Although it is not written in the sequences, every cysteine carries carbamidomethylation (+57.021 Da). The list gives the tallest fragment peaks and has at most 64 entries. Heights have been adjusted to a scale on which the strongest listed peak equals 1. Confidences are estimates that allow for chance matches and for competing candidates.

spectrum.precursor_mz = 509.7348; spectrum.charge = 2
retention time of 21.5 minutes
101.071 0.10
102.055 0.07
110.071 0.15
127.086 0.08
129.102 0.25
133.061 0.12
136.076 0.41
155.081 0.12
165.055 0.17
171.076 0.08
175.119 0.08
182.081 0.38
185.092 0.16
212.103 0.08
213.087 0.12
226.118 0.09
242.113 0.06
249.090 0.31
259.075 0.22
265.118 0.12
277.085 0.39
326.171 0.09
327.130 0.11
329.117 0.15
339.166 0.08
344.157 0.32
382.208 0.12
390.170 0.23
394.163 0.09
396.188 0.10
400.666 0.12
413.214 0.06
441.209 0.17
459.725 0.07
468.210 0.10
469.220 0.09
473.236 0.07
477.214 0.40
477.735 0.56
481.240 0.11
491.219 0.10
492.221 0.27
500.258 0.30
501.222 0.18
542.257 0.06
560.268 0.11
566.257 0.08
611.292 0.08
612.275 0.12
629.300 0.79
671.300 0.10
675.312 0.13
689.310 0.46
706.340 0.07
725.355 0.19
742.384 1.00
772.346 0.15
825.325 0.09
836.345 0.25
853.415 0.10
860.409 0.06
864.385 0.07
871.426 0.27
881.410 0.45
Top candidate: M(ox)ELERPGGN (prob. 99%)
Mods: oxidation on M1; Error: +0.1 ppm; Share of listed intensity explained: 49%; Cleavages seen: 6 of 8; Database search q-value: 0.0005; Species: Homo sapiens; Neutral mass: 1017.455 Da; Cleavage: one end was not made by the enzyme
Fragment annotation: 102.055 [immonium E] | 127.086 [internal-PG-28] | 133.061 [y1] | 155.081 [internal-PG] | 212.103 [internal-PGG] | 213.087 [b2-64] | 249.090 [a2] | 259.075 [b2-18] | 277.085 [b2] | 326.171 [b3-64] | 327.130 [y4-17] | 344.157 [y4] | 390.170 [b3] | 477.735 [precursor-64^2+] | 500.258 [y5] | 501.222 [precursor-17^2+] | 611.292 [y6-18] | 612.275 [y6-17] | 629.300 [y6] | 675.312 [b5] | 725.355 [y7-17] | 742.384 [y7] | 853.415 [y8-18] | 871.426 [y8]

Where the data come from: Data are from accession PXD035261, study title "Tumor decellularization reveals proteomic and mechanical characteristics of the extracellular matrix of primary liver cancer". The sample is from Homo sapiens. The study characterizes the extracellular matrix of primary liver cancers (hepatocellular carcinoma and cholangiocarcinoma) by decellularizing tumor and adjacent liver tissue and profiling the matrix proteome, alongside mechanical testing. Tumor and adjacent non-tumor matrix scaffolds from patients were analyzed by label-free proteomics, some with repeat injections. Proteolysis: trypsin. Spectra from Orbitrap Fusion Lumos, fragmentation method HCD.